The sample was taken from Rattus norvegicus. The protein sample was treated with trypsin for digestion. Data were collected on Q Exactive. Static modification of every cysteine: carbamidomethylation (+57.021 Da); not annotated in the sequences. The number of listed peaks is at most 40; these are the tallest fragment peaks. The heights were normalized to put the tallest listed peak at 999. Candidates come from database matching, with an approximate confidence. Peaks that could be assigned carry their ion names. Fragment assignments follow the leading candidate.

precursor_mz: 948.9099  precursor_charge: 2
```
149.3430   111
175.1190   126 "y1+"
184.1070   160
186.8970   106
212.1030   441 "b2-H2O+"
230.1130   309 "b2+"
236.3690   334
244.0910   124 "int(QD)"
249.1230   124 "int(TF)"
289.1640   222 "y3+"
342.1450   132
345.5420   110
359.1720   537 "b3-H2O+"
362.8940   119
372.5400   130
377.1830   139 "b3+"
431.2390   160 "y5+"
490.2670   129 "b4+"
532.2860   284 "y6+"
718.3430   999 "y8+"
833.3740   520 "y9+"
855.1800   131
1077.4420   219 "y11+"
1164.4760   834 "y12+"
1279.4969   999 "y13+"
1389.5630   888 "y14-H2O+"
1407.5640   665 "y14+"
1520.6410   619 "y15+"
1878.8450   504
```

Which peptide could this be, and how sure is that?
1) QTFLQDSEDDGETAAGGR: 0.99

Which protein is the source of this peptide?
Protein IMPACT (Impact, Q5GFD9), residues 228 to 245.

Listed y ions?
y1, y3, y5, y6, y8, y9, y11, y12, y13, y14 and y15.